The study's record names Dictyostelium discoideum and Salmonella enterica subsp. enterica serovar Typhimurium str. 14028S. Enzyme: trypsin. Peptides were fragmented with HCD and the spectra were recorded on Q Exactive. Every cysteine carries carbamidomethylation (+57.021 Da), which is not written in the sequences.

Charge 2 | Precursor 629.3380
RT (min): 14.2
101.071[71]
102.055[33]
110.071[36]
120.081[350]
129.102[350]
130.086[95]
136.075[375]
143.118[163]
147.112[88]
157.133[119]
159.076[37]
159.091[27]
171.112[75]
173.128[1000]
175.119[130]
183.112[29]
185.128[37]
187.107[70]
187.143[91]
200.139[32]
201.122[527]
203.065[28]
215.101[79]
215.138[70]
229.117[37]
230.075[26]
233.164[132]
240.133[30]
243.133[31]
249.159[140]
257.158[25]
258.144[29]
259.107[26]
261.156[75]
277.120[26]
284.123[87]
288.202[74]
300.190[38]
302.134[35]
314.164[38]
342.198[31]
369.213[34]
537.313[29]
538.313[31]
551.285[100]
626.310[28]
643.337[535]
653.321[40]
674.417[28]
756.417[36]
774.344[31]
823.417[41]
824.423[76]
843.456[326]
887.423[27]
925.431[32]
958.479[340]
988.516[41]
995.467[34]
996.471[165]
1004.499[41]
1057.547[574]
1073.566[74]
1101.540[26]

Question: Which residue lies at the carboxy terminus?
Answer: Arginine (R)

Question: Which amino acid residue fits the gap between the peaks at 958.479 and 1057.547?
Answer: The difference is 99.068, which corresponds to valine (V), residue mass 99.068.

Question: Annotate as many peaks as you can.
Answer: 102.055 [immonium E], 173.128 [a2], 175.119 [y1], 183.112 [b2-H2O], 187.107 [int VD-CO], 201.122 [b2], 203.065 [int DS], 215.101 [int VD], 215.138 [int EL-CO], 243.133 [int EL], 284.123 [int VDS-H2O], 288.202 [y2], 300.190 [b3], 302.134 [int VDS], 626.310 [y5-NH3], 643.337 [y5], 756.417 [y6], 823.417 [b8-H2O], 843.456 [y7], 958.479 [y8], 1057.547 [y9]

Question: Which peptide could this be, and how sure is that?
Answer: TVVDSLPEELR [firm]

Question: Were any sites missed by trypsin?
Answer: No.

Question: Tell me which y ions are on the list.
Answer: y1, y2, y5, y6, y7, y8 and y9.